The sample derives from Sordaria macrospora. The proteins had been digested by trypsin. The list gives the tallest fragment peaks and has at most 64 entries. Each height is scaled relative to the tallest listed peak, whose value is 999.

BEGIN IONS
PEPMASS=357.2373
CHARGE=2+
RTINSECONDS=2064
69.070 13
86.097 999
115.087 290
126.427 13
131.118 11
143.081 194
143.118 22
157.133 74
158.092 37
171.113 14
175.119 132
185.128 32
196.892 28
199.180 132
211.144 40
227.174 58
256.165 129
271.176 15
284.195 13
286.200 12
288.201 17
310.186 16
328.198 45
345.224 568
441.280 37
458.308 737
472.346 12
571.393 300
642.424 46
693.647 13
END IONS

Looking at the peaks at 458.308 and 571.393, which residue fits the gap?
Gap of 113.085 observed, consistent with residue mass 113.084 for leucine or isoleucine (L/I).

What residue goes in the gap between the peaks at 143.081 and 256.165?
Observed difference: 113.084. Matching residue: leucine or isoleucine (L/I). Residue mass: 113.084.

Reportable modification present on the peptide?
No reportable modification.

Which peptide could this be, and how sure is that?
* AAILGLR (99%)

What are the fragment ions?
ion	m/z
L/I immonium	86.097
a2	115.087
b2	143.081
int(LG-28)	143.118
int(AI-28)	157.133
y1-17	158.092
int(LG)	171.113
y1	175.119
int(AI)	185.128
int(IL-28)	199.180
int(IL)	227.174
b3	256.165
y2-17	271.176
int(ILG)	284.195
y5^2	286.200
y2	288.201
y3-17	328.198
y3	345.224
y4-17	441.280
y4	458.308
y5	571.393
y6	642.424

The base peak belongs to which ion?
The ion at m/z 86.097 is L/I immonium, corresponding to the immonium ion of leucine or isoleucine.